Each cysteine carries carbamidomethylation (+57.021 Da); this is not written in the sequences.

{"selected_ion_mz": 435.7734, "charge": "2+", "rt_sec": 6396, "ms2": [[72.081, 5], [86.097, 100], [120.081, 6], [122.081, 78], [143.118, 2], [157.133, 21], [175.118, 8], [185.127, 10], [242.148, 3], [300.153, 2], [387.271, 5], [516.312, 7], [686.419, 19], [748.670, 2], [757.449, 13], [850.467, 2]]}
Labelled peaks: none made
Putative peptide: unknown

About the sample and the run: The sample: organism: marine phytoplankton community (marine metagenome); material: seawater particulate biomass on GFF filter; setting: coastal Antarctic surface ocean, shipboard incubation; treatment: zinc. The proteins had been digested by trypsin. Acquisition instrument: Orbitrap Fusion.